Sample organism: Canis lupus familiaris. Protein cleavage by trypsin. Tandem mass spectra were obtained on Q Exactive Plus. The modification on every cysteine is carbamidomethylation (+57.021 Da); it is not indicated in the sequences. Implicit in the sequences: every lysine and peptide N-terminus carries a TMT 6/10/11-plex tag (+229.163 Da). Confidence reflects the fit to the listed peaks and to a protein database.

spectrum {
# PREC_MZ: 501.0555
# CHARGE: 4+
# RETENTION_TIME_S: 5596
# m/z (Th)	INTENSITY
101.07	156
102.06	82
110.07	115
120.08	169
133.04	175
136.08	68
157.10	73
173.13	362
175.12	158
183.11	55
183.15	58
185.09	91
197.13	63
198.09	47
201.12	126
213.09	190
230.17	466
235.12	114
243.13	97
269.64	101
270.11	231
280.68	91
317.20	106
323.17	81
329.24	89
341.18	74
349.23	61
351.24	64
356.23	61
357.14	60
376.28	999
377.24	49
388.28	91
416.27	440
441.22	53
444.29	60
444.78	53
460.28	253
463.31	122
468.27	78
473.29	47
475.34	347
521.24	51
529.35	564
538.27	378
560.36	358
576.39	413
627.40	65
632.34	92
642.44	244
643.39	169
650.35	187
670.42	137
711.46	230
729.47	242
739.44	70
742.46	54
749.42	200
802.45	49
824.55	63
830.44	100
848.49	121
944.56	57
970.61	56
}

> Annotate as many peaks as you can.
376.28  y1
475.34  y2
576.39  y3
944.56  y7
317.20  b1
416.27  b2
529.35  b3
642.44  b4
729.47  b5
970.61  b7
711.46  b5-H2O
824.55  b6-H2O
388.28  a2
270.11  int PDG
357.14  int SPDG
101.07  immonium Q
230.17  tag ion

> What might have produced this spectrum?
SVIISIQSPDGVTVK 99%

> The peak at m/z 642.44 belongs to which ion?
m/z 642.44, ion b4, the first 4 residues (SVII), charge 1+.